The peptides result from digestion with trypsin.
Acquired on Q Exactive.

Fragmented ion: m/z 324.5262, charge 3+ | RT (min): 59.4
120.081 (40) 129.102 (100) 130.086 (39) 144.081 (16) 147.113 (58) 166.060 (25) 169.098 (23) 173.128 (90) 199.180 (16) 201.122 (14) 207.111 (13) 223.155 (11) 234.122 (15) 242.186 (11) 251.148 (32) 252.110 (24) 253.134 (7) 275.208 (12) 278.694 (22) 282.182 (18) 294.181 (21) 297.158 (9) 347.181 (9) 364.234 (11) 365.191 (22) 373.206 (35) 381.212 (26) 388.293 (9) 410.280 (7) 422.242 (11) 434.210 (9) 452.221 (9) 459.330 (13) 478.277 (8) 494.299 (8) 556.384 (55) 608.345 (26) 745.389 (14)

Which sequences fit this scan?
LIHNLSFK 0.99

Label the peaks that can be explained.
| m/z | ion |
|---|---|
| 129.102 | y(1)-H2O |
| 147.113 | y(1) |
| 120.081 | immonium F |
| 130.086 | y(1)-NH3 |
| 373.206 | y(6)²⁺ |
| 608.345 | y(5) |
| 381.212 | y(3) |
| 365.191 | int IHN |
| 294.181 | y(2) |
| 199.180 | a(2) |
| 745.389 | y(6) |
| 364.234 | b(3) |
| 494.299 | y(4) |
| 478.277 | b(4) |

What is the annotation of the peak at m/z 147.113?
It is y(1) at m/z 147.113: the last residue (K), charge 1+.

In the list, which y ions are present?
y1, y2, y3, y4, y5 and y6.

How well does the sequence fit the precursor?
Taking 324.5273 as the calculated m/z, the error equals -3.3 ppm.